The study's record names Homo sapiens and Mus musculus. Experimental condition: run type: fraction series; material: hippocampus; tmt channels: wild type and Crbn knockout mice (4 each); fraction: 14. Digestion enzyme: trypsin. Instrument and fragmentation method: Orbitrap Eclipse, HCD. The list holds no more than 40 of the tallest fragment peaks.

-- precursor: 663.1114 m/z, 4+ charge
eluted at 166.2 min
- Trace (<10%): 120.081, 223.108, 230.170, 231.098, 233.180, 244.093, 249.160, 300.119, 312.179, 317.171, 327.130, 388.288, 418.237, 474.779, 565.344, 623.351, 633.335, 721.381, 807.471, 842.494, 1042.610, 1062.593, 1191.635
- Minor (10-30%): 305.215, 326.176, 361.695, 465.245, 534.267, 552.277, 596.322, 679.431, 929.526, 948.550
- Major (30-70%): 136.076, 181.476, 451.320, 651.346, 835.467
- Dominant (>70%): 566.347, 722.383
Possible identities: {"[TMTpro]-C[Carbamidomethyl]SVALLNETESVLSYLDK[TMTpro]": "confident, 99%"}
PTMs: a TMTpro tag on the N-terminus, carbamidomethylation on C1 and a TMTpro tag on K18; Molecular formula: C104[13C]14H195N23[15N]4O38S; Theoretical neutral mass: 2648.4228 Da; Precursor error: -2.4 ppm; Intensity explained: 78%; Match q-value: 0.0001; Neutral mass: 2648.416 Da; Order not fixed by the main ion series: T9-V12
Interpreted peaks: Y immonium at 136.076 | internal-ET at 231.098 | internal-NE at 244.093 | whole tag at 305.215 | y1 at 451.320 | b1 at 465.245 | b2-H2O at 534.267 | b2 at 552.277 | y2 at 566.347 | a3 at 623.351 | b3-H2O at 633.335 | b3 at 651.346 | y3 at 679.431 | b4 at 722.383 | a5 at 807.471 | b5 at 835.467 | y4 at 842.494 | y5 at 929.526 | b6 at 948.550 | y6 at 1042.610 | b7 at 1062.593 | b8 at 1191.635